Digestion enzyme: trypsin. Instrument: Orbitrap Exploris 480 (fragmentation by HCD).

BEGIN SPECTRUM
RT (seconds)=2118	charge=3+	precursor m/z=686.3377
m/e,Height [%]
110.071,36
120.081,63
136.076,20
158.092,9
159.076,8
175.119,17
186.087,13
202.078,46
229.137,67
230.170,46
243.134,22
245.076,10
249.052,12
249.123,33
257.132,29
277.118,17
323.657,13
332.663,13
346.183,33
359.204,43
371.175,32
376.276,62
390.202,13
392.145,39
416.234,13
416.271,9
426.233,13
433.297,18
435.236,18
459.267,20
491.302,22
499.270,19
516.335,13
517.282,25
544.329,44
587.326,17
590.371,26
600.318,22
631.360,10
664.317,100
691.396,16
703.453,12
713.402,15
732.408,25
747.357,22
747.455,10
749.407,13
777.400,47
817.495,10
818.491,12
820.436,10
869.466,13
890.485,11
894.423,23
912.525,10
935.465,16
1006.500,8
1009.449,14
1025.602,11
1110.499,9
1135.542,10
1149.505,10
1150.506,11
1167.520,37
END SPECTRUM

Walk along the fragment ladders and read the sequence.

For precursor m/z 686.3377 and charge 3+: neutral mass 2055.991 Da.

y series from the C-terminal end, starting value H2O + H+ (19.018):
y1 175.119: +156.101 = R
y ion 346.183: +171.064 = a mass that would fit G + N
y ion 459.267: +113.084 = L/I
y ion 587.326: +128.059 = Q
y ion 747.357: +160.031 = C(+57.02)
y ion 894.423: +147.066 = F
y ion 1009.449: +115.026 = D
y ion 1110.499: +101.050 = T
y ion 1167.520: +57.021 = G
Remaining mass between the last y ion and MH+: 889.48 = residues not identified by this step

b ladder from the N-terminus, baseline proton = 1.007:
b ion 416.234: +415.227 = a mass that would fit W, or A + D, or E + G, after taking off the terminal +229.16
b ion 517.282: +101.048 = T
b ion 664.317: +147.035 = M(+15.99)
b ion 777.400: +113.083 = L/I
b ion 890.485: +113.085 = L/I

From these steps alone: <gap 415.227>TM(+15.99)LLGTDFC(+57.02)QL<gap 171.064>R. Any L could be I.

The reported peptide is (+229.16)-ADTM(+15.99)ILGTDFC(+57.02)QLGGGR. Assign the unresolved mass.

415.227: (+229.16)-AD, 415.227 by calculation
171.064: GGG, 171.064 by calculation
The peptide's calculated mass is 2055.992 Da.

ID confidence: confident
Labelled peaks:
664.317,b4
120.081,imm. F
777.400,b5
230.170,whole tag
1167.520,y11
346.183,y4
517.282,b3
894.423,y8
747.357,y7
600.318,b4-CH4SO
459.267,y5
499.270,b3-H2O
175.119,y1
587.326,y6
713.402,b5-CH4SO
1009.449,y9
416.234,b2
749.407,a5
890.485,b6
1150.506,y11-H2O 13C
1149.505,y11-H2O
1110.499,y10
158.092,y1-NH3